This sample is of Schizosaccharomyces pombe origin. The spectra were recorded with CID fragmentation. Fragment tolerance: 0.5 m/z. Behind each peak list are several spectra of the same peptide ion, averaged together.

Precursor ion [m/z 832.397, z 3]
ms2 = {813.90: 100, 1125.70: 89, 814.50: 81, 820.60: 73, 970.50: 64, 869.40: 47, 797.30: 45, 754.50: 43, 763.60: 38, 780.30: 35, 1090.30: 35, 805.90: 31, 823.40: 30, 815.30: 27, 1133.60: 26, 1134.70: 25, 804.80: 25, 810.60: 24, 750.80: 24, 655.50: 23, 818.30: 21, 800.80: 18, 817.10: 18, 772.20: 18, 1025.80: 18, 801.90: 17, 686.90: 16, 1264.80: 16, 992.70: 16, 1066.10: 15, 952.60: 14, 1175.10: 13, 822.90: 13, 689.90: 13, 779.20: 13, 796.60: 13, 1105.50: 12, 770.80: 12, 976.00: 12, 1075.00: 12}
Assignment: NIAEVQAEHLGM(ox)SETPDYFSLK - 90%
Chemical formula: C109H167N27O38S
Cleavages seen: 7 of 21
Taxon: Schizosaccharomyces pombe
Order taken from the database: N1-E8, H9-L10, G11-E14, D17-F19, S20-L21
Fragment assignments:
- 655.50: b12^2 or b6
- 763.60: b14^2
- 772.20: y6
- 813.90: b15^2
- 820.60: y14^2
- 869.40: y7
- 970.50: y8
- 1066.10: b19-H2O^2
- 1075.00: b19^2
- 1105.50: b10
- 1175.10: b21^2